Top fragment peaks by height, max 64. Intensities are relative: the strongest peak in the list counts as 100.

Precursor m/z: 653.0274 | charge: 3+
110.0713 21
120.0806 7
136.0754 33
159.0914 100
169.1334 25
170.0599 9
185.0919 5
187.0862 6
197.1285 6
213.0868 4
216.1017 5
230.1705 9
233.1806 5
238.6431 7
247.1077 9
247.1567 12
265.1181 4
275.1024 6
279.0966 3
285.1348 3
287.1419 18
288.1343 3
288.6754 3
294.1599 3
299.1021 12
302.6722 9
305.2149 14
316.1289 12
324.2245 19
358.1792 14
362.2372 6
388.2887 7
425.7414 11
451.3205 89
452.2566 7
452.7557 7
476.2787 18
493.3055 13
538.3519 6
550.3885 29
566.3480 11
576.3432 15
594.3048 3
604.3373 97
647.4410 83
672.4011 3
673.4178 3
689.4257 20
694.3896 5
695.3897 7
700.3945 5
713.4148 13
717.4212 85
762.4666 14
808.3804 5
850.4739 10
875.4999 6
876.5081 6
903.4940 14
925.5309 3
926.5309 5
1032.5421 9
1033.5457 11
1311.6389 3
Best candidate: (+304.21)-GNQLWEYDPVK(+304.21) [0.99]
PTMs: a TMTpro tag on the N-terminus and a TMTpro tag on K11 | Monoisotopic mass: 1956.0602 Da | Intensity explained: 72% | Bond coverage: 10 of 10 | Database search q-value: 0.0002 | Source protein: Polypeptide N-acetylgalactosaminyltransferase 1 (GALNT1, Q10472) | Location: 502-512 | Organism: Homo sapiens | Neutral mass: 1956.060 Da | Order taken from the database: none
Matched peaks:
  136.0754 imm Y
  159.0914 imm W
  169.1334 internal-PV-28
  185.0919 internal-DP-28
  197.1285 internal-PV
  213.0868 internal-DP
  279.0966 internal-YD
  288.1343 internal-WE-28
  305.2149 whole tag
  316.1289 internal-WE
  324.2245 y_3^2
  362.2372 b_1
  451.3205 y_1
  476.2787 b_2
  550.3885 y_2
  576.3432 a_3
  604.3373 b_3
  647.4410 y_3
  689.4257 a_4
  700.3945 b_4-17
  717.4212 b_4
  762.4666 y_4
  875.4999 a_5
  876.5081 a_5 isotope
  903.4940 b_5
  925.5309 y_5
  1032.5421 b_6
  1033.5457 b_6 isotope

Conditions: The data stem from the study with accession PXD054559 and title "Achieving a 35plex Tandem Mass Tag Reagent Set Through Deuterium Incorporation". The sample was sourced from Homo sapiens. Recorded for this sample: material: cells. Enzyme: trypsin. Method used for fragmentation: HCD.